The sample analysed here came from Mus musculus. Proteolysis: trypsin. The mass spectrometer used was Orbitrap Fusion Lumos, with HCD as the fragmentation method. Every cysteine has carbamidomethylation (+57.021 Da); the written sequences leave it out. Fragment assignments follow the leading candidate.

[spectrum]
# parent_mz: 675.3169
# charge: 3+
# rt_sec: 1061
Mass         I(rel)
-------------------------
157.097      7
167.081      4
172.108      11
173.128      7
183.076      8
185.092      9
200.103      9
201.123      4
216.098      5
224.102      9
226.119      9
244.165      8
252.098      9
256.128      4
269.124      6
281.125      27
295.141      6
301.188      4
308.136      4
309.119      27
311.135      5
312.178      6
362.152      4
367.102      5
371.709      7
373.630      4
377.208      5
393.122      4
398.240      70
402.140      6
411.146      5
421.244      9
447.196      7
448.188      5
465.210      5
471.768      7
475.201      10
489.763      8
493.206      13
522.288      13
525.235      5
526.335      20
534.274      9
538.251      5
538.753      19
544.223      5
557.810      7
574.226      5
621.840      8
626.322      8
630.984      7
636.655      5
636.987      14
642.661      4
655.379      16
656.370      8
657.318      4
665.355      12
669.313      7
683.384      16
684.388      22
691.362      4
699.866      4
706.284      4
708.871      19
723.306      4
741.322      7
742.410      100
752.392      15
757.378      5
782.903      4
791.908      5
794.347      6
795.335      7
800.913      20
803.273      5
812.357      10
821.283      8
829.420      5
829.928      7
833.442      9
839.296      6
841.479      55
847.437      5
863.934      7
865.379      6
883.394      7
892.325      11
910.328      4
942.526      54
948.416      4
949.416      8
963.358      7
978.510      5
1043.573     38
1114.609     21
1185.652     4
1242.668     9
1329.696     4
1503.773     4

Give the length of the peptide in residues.
21 residues in total.

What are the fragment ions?
244.165 (y2 +PK), 301.188 (y3 +G), 398.240 (y4 +P), 526.335 (y5 +K), 655.379 (y6 +E), 742.410 (y7 +S), 371.709 (y7++), 841.479 (y8 +V), 421.244 (y8++), 942.526 (y9 +T), 471.768 (y9++), 1043.573 (y10 +T), 522.288 (y10++), 1114.609 (y11 +A), 557.810 (y11++), 1185.652 (y12 +A), 1242.668 (y13 +G), 621.840 (y13++), 1329.696 (y14 +S), 665.355 (y14++), 708.871 (y15++ +S), 1503.773 (y16 +S), 752.392 (y16++), 800.913 (y17++ +P), 829.420 (y18++ +G), 200.103 (b2 +QA), 367.102 (b3 +S(ph)), 839.296 (b9), 910.328 (b10 +A), 699.866 (y15-H2O++), 791.908 (y17-H2O++), 863.934 (y19-H3PO4++), 183.076 (b2-NH3), 269.124 (b3-H3PO4), 741.322 (b9-H3PO4), 821.283 (b9-H2O), 812.357 (b10-H3PO4), 892.325 (b10-H2O), 883.394 (b11-H3PO4), 963.358 (b11-H2O), 172.108 (a2), 642.661 (precursor-H3PO4+++), 669.313 (precursor-H2O+++), 157.097 (int PS-CO), 167.081 (int PS-H2O), 173.128 (int TV-CO), 185.092 (int PS), 201.123 (int TV), 216.098 (int SGA), 829.928 (y18++ M+1)

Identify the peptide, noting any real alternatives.
  QAS(ph)GPSSSGAATTVSEKPGPK, 0.99

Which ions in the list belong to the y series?
y2, y3, y4, y5, y6, y7, y8, y9, y10, y11, y12, y13, y14, y15, y16, y17 and y18.